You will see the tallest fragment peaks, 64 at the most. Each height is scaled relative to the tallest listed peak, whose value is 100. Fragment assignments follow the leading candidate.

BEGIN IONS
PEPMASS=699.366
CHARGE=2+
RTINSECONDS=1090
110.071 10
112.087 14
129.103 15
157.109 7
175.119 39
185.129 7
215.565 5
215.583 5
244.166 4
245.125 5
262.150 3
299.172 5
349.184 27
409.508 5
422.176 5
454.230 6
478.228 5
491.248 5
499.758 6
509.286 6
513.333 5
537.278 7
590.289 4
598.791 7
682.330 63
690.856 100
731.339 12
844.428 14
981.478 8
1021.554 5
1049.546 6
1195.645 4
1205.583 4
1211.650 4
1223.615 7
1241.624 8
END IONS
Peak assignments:
| m/z | ion |
|---|---|
| 110.071 | imm H |
| 112.087 | imm R-NH3 |
| 157.109 | y1-H2O |
| 175.119 | y1 |
| 185.129 | b2 |
| 245.125 | y2-NH3 |
| 262.150 | y2 |
| 299.172 | b3 |
| 349.184 | y3 |
| 478.228 | y4 |
| 491.248 | y8-NH3++ |
| 499.758 | y8++ |
| 509.286 | a5 |
| 537.278 | b5 |
| 598.791 | y10-NH3++ |
| 690.856 | precursor-NH3++ |
| 731.339 | y6-NH3 |
| 844.428 | y7-NH3 |
| 981.478 | y8-NH3 |
| 1021.554 | a9 |
| 1049.546 | b9 |
| 1223.615 | b11 |
Best match: IANTHLNRESSR
Confidence in the match: 99%
Lower-ranked matches: none
PTMs: none; Calculated monoisotopic mass: 1396.7171 Da; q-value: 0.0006; Measured neutral mass: 1396.717 Da

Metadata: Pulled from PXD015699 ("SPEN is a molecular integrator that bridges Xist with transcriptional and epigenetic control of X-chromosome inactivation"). Organism: Mus musculus. Sample conditions: material: nuclear extract; extract: GFP-trap immunoprecipitate. The protease used was trypsin. MS2 spectra: HCD, acquired on Q Exactive HF-X.